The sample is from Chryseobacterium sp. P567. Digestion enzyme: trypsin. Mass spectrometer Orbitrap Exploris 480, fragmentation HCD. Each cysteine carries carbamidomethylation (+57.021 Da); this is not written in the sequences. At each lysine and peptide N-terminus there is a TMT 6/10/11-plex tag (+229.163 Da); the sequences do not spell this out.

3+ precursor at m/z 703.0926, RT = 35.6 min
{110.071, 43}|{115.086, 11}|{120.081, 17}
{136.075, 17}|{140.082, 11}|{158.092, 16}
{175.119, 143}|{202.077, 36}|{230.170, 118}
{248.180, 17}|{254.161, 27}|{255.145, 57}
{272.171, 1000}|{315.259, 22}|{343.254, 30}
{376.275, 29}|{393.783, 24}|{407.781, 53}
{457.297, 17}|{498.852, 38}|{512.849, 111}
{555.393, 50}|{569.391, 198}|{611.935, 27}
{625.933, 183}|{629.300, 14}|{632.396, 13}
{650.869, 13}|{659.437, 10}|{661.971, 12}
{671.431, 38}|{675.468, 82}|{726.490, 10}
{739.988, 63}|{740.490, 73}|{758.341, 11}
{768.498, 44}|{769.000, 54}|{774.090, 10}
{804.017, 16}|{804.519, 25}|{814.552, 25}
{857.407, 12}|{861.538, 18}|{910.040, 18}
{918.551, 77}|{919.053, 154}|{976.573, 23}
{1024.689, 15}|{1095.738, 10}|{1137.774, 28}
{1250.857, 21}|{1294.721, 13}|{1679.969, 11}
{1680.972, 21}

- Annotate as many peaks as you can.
  y1	175.119
y2	272.171
y6	629.300
y7	758.341
y8	857.407
b1	343.254
b2	457.297
b3	814.552
b3^2	407.781
b5	1024.689
b5^2	512.849
b6	1137.774
b6^2	569.391
b7	1250.857
b7^2	625.933
b8^2	675.468
b9^2	739.988
b10^2	768.498
b11^2	804.017
b13^2	918.551
y1-17	158.092
y2-18	254.161
y2-17	255.145
b13-17^2	910.040
a1	315.259
whole tag	230.170
b9^2+i	740.490
b10^2+i	769.000
b11^2+i	804.519
b13^2+i	919.053

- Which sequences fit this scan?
  #1 INKPLLIVQ[Deamidated]GANDPR, probability 99%

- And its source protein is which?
  S9 family peptidase (EG352_03905, A0AAD1DU49, Chryseobacterium indologenes), residues 569 to 583; the same sequence is also encoded elsewhere (other genes: 1).

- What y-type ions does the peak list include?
  y1, y2, y6, y7 and y8.